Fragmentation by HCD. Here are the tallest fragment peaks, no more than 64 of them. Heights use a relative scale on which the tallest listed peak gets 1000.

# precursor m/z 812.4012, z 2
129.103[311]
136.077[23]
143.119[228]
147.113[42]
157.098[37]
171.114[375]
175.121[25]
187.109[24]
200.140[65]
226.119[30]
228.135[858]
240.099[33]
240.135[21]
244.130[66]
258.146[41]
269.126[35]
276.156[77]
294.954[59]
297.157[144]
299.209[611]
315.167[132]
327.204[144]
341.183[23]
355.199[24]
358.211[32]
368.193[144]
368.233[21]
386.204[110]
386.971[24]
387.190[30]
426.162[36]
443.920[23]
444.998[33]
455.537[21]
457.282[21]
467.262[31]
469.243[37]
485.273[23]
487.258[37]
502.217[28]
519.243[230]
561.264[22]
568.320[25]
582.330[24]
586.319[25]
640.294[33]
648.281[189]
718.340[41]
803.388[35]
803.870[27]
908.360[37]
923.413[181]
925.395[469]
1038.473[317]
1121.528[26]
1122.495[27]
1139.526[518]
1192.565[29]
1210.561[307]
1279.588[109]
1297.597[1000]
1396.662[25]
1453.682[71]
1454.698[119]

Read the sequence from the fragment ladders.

The 2+ precursor at m/z 812.4012 corresponds to a neutral mass of 1622.788 Da.

Stepping through the y ions from the C-terminus, beginning from water plus a proton (19.018):
y1 147.113: +128.095 = K
y2 276.156: +129.043 = E
y4 519.243: +243.087 = tentatively D + Q, or E + N, or G + W, order unknown
y5 648.281: +129.038 = E
y7 925.395: +277.114 = tentatively N + Y, order unknown
y8 1038.473: +113.078 = L/I
y9 1139.526: +101.053 = T
y10 1210.561: +71.035 = A
y11 1297.597: +87.036 = S
y12 1396.662: +99.065 = V
y13 1453.682: +57.020 = G
From: last y ion; to: whole peptide (MH+); difference: 170.11 = tentatively A + V, or G + L/I, order unknown

Reading the b ions from the N-terminus, with a proton (1.007) as the start:
b2 171.114: +170.107 = tentatively A + V, or G + L/I, order unknown
b3 228.135: +57.021 = G
b4 327.204: +99.069 = V
b6 485.273: +158.069 = tentatively A + S, or G + T, order unknown
b7 586.319: +101.046 = T

From these steps alone: <170.107>GVSATL<277.114>E<243.087>EK. Read L as L or I.

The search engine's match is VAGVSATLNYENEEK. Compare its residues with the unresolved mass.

Gap 170.107 -> VA (170.106)
Gap 277.114 -> NY (277.106)
Gap 243.087 -> NE (243.086)
The peptide's calculated mass is 1622.779 Da.

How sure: confident, 99%
Annotated peaks:
129.103 y1-H2O
136.077 Y immonium
143.119 a2
147.113 y1
157.098 internal GV
171.114 b2
187.109 internal VS
200.140 a3
226.119 internal GVS-H2O
228.135 b3
244.130 internal GVS
258.146 y2-H2O
276.156 y2
299.209 a4
315.167 internal AGVS
327.204 b4
387.190 y3-H2O
457.282 a6
467.262 b6-H2O
485.273 b6
502.217 y4-NH3
519.243 y4
561.264 y9-H2O 2+
586.319 b7
640.294 y11-H2O 2+
648.281 y5
718.340 y13-H2O 2+
803.388 precursor-H2O 2+
908.360 y7-NH3
925.395 y7
1038.473 y8
1122.495 y9-NH3
1139.526 y9
1210.561 y10
1279.588 y11-H2O
1297.597 y11
1396.662 y12
1453.682 y13